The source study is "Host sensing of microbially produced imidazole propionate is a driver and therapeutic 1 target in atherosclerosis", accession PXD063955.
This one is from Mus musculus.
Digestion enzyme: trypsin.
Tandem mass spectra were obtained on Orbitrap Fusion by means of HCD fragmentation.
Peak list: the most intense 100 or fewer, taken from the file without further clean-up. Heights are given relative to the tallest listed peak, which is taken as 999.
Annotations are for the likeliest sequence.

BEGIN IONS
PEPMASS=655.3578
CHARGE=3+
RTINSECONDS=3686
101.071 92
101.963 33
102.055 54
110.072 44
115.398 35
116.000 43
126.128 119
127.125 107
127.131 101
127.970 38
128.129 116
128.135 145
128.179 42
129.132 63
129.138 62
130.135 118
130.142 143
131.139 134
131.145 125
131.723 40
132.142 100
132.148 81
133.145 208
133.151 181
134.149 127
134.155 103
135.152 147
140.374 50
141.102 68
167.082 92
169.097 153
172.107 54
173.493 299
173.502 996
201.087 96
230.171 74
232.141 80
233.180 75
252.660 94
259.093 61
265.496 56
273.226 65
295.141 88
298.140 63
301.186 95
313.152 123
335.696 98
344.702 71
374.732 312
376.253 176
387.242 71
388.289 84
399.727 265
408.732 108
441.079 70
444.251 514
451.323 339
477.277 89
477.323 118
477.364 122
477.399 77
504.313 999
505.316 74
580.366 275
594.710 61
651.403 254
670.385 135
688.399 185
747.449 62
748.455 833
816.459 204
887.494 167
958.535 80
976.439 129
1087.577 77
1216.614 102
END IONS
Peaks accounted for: 504.313 [b2]; 748.455 [y4]; 451.323 [y1]; 374.732 [y4 2+]; 580.366 [y2]; 651.403 [y3]; 133.145 [tag reporter]; 816.459 [b5]; 688.399 [b4]; 133.151 [tag reporter]; 376.253 [b1]; 887.494 [b6]; 169.097 [int(PA)]; 135.152 [tag reporter]; 128.135 [tag reporter]; 130.142 [tag reporter]; 670.385 [b4-H2O]; 131.139 [tag reporter]; 134.149 [tag reporter]; 131.145 [tag reporter]; 313.152 [int(QPS)]; 126.128 [tag reporter]; 130.135 [tag reporter]; 128.129 [tag reporter]; 127.125 [tag reporter]; 134.155 [tag reporter]; 1216.614 [b9]; 127.131 [tag reporter]; 132.142 [tag reporter]; 201.087 [int(AE)]; 101.071 [imm(Q)]; 295.141 [int(QPS-H2O)]; 132.148 [tag reporter]; 958.535 [b7]; 1087.577 [b8]; 505.316 [b2 isotope]; 141.102 [int(PA-CO)]; 129.132 [tag reporter]; 298.140 [int(EPA)]; 129.138 [tag reporter]; 259.093 [int(EE)]; 102.055 [imm(E)]
Peptide candidates: {"[+304.2071]-AQPSQAAEEPAEK[+304.2071]": "almost certain, 99%"}
Calculated mass: 1963.0508 Da
Error: +0.4 ppm
Matched intensity: 63%
Backbone bonds with an ion: 11 of 12
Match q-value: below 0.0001
Measured neutral mass: 1963.052 Da
Order not fixed by the main ion series: P3-S4